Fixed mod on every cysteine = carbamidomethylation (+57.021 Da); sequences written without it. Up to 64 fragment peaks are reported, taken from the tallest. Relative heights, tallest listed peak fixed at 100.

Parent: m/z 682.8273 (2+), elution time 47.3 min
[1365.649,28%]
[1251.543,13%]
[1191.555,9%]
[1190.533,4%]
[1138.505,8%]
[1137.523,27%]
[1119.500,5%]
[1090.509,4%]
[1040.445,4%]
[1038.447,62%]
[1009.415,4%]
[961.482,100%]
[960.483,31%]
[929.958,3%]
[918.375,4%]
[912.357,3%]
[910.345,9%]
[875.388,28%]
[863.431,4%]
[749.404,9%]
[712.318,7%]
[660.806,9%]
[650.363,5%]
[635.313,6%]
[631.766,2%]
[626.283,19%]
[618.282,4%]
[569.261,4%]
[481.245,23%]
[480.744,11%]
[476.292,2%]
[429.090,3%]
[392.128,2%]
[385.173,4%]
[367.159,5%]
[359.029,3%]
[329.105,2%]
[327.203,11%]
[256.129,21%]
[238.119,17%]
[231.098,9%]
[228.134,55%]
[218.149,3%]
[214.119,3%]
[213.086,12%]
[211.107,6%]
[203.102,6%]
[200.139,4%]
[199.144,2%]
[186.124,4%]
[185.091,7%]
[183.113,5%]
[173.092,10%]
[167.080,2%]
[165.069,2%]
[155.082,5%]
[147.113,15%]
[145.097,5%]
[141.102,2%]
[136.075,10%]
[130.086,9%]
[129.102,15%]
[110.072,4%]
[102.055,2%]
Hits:
1. INVYYNEATGAK + a sodium ion in place of a proton (+21.982 Da) (site open): highly likely
Protein match: Tubulin beta-2 chain (betaTub85D, P61857)
Position in protein: 47-58
Measured neutral mass: 1363.640 Da
Interpreted peaks:
* 1038.447 = y9
* 228.134 = b2
* 875.388 = y8
* 1137.523 = y10
* 626.283 = y11 2+
* 129.102 = y1-H2O
* 147.113 = y1
* 1251.543 = y11
* 327.203 = b3
* 136.075 = Y immonium
* 130.086 = y1-NH3
* 712.318 = y7
* 635.313 = b5-H2O
* 211.107 = b2-NH3
* 1119.500 = y10-H2O
* 569.261 = y10 2+
* 200.139 = a2
* 218.149 = y2

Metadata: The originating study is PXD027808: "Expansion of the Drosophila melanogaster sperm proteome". The sample analysed here came from Drosophila melanogaster. Proteins were subjected to digestion with trypsin. Instrument of acquisition: Q Exactive.